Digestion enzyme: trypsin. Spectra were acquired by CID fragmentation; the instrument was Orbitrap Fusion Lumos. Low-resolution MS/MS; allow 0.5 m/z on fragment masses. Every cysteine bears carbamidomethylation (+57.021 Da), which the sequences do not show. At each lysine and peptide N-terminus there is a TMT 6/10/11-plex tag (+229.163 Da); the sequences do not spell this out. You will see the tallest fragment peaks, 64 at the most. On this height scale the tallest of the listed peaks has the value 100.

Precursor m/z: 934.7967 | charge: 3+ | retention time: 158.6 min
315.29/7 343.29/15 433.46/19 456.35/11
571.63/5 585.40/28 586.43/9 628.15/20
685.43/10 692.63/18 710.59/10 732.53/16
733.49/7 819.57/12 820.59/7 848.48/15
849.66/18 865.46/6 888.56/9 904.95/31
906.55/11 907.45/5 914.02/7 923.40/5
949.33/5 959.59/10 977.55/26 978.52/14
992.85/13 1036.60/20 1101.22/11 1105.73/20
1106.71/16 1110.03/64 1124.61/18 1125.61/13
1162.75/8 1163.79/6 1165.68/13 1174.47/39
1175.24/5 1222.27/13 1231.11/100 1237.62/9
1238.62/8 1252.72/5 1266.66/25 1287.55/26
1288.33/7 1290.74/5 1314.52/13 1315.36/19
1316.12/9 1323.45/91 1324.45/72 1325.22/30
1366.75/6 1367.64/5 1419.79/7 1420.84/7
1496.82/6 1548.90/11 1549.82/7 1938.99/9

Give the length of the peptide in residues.
21 residues long.

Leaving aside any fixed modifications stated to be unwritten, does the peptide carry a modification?
The answer is no.

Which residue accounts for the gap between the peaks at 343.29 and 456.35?
They sit 113.06 apart, and that matches leucine or isoleucine (L/I) (residue mass 113.08).

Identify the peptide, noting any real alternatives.
LLEFSSAQGQEELFEYCNRPR
Conf.: very strong, 99%
Runners-up: nothing close

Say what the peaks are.
y19²⁺ at 1174.47, b14²⁺ at 904.95, b3 at 585.40, b7 at 977.55, y9²⁺ at 628.15, b8 at 1105.73, y6²⁺ at 433.46, y8-NH3 at 1124.61, y10²⁺ at 692.63, y13²⁺ at 849.66, b4 at 732.53, b8 iso1 at 1106.71, b1 at 343.29, y6-NH3 at 848.48, b7 iso1 at 978.52, b20²⁺ at 1314.52, y8-NH3 iso1 at 1125.61, y16²⁺ at 992.85, b5 at 819.57, b2 at 456.35, b6 at 906.55, b12 at 1548.90, b11²⁺ at 710.59, b7-H2O at 959.59, b3 iso1 at 586.43, b6-H2O at 888.56, y9-NH3 at 1237.62, b9 at 1162.75, y9-NH3 iso1 at 1238.62, b5 iso1 at 820.59, b11 iso1 at 1420.84, b11 at 1419.79, b12 iso1 at 1549.82, b4 iso1 at 733.49, a1 at 315.29, y6 at 865.46, b9 iso1 at 1163.79, y10-NH3 at 1366.75, y10-NH3 iso1 at 1367.64, y15²⁺ at 949.33, b6 iso1 at 907.45, b10 at 1290.74

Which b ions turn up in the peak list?
b1, b2, b3, b4, b5, b6, b7, b8, b9, b10, b11, b12, b14 and b20.